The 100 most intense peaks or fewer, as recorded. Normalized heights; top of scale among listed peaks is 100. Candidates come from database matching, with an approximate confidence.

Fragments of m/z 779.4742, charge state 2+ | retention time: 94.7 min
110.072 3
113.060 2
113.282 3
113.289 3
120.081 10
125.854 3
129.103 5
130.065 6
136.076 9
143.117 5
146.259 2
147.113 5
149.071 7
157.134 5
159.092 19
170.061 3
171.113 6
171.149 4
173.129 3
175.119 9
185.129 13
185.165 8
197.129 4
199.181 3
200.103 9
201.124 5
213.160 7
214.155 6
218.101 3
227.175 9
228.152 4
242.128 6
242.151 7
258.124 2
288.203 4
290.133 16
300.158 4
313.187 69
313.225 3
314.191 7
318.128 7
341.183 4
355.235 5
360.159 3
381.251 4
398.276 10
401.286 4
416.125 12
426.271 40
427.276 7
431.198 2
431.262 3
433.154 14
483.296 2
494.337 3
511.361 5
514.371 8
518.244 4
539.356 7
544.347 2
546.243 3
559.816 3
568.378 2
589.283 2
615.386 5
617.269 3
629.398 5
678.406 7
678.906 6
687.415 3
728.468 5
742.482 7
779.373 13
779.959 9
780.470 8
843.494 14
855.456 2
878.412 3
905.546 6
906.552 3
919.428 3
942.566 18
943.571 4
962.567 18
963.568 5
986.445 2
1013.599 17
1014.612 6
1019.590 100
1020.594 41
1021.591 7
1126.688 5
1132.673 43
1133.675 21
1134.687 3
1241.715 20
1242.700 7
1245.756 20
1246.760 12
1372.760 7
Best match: IAQLIGGYIDIILR - secure
Mods: none
Formula: C73H124N18O19
Calculated mass: 1556.9290 Da
Precursor mass error: +3.1 ppm
Explained intensity: 60%
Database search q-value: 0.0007
Source protein: FERM domain containing protein (WBGene00099205, A0A2A6BVE8)
Residues: 411-424
Protein's organism: Pristionchus pacificus
Observed mass: 1556.934 Da
Annotation: 136.076 imm. Y, 143.117 int. IG-CO, 157.134 a2, 171.113 int. IG, 175.119 y1, 185.129 b2, 199.181 int. LI-CO, 200.103 int. AQ, 214.155 int. QL-CO, 227.175 int. LI, 242.151 int. QL, 288.203 y2, 313.187 b3, 314.191 b3 isotope, 355.235 int. QLI, 398.276 a4, 401.286 y3, 426.271 b4, 427.276 b4 isotope, 511.361 a5, 514.371 y4, 539.356 b5, 629.398 y5, 678.406 y12-H2O(2+), 678.906 y12-H2O(2+) isotope, 687.415 y12(2+), 742.482 y6, 905.546 y7, 906.552 y7 isotope, 962.567 y8, 963.568 y8 isotope, 1019.590 y9, 1020.594 y9 isotope, 1021.591 y9 2nd isotope, 1132.673 y10, 1133.675 y10 isotope, 1134.687 y10 2nd isotope, 1245.756 y11, 1246.760 y11 isotope

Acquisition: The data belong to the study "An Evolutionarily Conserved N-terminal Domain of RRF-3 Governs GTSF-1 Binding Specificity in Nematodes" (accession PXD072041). Species in the dataset: Caenorhabditis briggsae and Pristionchus pacificus. Recorded for this sample: material: whole animals (gravid adults); genotype: wild type; treatment: IgG control (rabbit IgG); time: adult; extract: immunoprecipitation. Enzyme: trypsin. The mass spectrometer used was Q Exactive Plus, with HCD as the fragmentation method.